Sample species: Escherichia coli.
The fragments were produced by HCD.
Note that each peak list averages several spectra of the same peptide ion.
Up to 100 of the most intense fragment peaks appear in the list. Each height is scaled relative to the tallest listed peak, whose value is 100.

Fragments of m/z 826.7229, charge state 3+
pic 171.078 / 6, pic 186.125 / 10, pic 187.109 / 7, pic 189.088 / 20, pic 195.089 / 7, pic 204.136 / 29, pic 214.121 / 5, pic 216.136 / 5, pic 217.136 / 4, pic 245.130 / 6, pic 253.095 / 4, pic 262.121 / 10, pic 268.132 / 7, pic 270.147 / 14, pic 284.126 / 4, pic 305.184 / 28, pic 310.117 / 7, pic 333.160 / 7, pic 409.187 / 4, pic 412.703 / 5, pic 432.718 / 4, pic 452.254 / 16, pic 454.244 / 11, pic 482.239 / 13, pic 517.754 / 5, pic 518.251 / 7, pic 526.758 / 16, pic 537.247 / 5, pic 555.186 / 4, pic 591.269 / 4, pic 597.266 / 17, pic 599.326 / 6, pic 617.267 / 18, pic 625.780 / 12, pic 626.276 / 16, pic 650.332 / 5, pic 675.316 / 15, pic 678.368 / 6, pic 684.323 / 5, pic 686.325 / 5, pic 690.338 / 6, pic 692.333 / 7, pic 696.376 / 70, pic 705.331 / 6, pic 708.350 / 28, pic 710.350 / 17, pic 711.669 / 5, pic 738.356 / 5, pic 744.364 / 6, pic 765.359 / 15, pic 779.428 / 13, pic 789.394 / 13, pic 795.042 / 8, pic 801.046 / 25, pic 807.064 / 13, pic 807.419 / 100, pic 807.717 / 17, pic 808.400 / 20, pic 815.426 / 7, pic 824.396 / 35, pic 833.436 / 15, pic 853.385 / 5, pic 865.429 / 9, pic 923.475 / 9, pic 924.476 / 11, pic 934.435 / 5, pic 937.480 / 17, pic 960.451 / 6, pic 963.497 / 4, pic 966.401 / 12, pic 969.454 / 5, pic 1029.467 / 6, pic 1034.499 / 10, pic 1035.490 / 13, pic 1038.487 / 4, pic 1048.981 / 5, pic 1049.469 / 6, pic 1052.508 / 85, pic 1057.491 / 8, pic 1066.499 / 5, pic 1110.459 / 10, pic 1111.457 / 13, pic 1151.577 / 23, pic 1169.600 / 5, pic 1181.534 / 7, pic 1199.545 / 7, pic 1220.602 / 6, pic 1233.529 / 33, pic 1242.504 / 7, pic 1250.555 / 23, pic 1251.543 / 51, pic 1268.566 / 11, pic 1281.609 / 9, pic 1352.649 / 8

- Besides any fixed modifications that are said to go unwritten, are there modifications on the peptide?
  Yes, it is modified: oxidation on C12 and carbamidomethylation on C15.

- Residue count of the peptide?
  The peptide is 22 residues long.

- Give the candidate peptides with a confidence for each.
  STVGHDLNLDVC[+15.9949]SKC[+57.0215]HPFFTGK
Assignment confidence: 99%

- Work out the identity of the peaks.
  y2 (204.136); y3 (305.184); y4 (452.254); y5 (599.326); y6 (696.376); y7 (833.436); b2 (189.088); b5 (482.239); b6 (597.266); b7 (710.350); b8 (824.396); b8 2+ (412.703); b9 (937.480); b10 (1052.508); b10 2+ (526.758); b11 (1151.577); y2-H2O (186.125); y2-NH3 (187.109); y6-H2O (678.368); y7-H2O (815.426); y12-NH3 2+ (705.331); b2-H2O (171.078); b3-H2O (270.147); b10-H2O (1034.499); b10-NH3 (1035.490); b10-H2O 2+ (517.754); a5 (454.244); int(GHD) (310.117); int(VGHD) (409.187); b10-H2O 2+ iso1 (518.251)

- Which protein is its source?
  Large ribosomal subunit protein bL31 (rpmE, P0A7M9), residues 26 to 47.

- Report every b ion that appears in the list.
  b2, b5, b6, b7, b8, b9, b10 and b11.

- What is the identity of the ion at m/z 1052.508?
  Identity of m/z 1052.508: b10 - the first 10 residues (STVGHDLNLD), charge 1+.

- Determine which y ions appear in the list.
  y2, y3, y4, y5, y6 and y7.